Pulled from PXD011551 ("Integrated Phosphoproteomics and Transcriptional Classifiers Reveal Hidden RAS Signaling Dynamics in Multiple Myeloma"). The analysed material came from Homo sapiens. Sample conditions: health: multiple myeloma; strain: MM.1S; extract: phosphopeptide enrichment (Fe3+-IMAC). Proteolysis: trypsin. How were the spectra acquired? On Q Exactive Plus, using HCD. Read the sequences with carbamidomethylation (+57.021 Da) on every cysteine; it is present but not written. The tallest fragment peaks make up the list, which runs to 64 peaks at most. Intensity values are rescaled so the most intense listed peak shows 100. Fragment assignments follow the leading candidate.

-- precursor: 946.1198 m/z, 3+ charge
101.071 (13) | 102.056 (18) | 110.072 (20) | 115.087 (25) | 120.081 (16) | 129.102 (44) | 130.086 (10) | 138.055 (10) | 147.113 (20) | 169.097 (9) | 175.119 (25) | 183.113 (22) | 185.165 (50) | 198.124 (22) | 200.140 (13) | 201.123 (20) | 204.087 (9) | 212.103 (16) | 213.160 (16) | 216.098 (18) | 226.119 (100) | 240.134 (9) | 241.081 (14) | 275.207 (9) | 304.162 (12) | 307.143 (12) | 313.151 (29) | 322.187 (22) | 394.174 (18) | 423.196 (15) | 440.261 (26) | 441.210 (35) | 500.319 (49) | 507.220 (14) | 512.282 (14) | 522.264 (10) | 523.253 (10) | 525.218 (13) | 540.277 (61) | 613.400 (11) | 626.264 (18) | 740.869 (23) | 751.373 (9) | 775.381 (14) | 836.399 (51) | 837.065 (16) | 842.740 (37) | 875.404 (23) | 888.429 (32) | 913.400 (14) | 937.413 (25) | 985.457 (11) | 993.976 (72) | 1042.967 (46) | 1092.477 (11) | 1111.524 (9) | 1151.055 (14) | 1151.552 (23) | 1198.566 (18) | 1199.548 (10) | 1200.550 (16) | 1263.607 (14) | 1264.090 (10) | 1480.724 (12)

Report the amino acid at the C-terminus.
Lysine, written K.

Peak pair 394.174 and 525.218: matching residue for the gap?
Observed difference: 131.044. Matching residue: methionine (M). Residue mass: 131.040.

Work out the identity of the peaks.
147.11 y1, 307.14 y2, 394.17 y3, 525.22 y4, 626.26 y5, 836.40 y7, 1111.52 y9, 1198.57 y10, 1480.72 y13, 740.87 y13++, 937.41 y16++, 1042.97 y18++, 1264.09 y22++, 875.40 y23+++, 213.16 b2, 129.10 y1-H2O, 130.09 y1-NH3, 775.38 y14-H3PO4++, 888.43 y16-H3PO4++, 993.98 y18-H3PO4++, 1151.06 y21-H3PO4++, 1263.61 y23-H3PO4++, 185.17 a2, 313.15 int. PQS, 441.21 int. PQSQ, 540.28 int. PQSQV, 101.07 imm. Q, 102.06 imm. E, 120.08 imm. F, 1151.55 y21-H3PO4++ M+1

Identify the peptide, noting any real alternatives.
IVPQSQVPNPES(+79.97)PGKSFQPITMSCK
Estimated confidence: high, 99%